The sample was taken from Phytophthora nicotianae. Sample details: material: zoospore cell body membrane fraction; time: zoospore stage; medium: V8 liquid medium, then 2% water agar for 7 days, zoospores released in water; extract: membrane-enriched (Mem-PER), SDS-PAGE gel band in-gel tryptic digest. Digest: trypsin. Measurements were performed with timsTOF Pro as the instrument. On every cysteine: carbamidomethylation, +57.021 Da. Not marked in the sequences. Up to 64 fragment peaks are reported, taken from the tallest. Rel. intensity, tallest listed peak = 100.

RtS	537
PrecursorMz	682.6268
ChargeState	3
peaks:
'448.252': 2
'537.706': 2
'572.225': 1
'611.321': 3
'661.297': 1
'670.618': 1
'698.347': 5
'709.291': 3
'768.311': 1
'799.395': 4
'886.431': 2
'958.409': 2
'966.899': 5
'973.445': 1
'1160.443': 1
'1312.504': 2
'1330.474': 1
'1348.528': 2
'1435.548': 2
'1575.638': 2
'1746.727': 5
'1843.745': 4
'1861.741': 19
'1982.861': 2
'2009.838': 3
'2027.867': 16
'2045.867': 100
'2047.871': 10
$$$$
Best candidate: LADGNCHM(ox)TGSSTSYTATR
How sure: 0.98
Chemical formula: C80H128N26O33S2 | Calculated monoisotopic mass: 2044.8579 Da | Observed mass: 2044.859 Da | Specificity: one end was not made by the enzyme | Residues whose order the peaks leave open: G4-N5, C6-H7, M8-G10, T16-R19
Fragment matches: 2045.867 = precursor; 1861.741 = y17; 966.899 = y18++; 1746.727 = y16; 698.347 = y6; 1843.745 = y17-H2O; 799.395 = y7; 611.321 = y5; 709.291 = b14-H2O++; 1348.528 = b13; 886.431 = y8; 448.252 = y4; 1575.638 = y14; 1435.548 = b14; 661.297 = precursor-CH4SO+++; 768.311 = b7; 1160.443 = b11; 973.445 = y9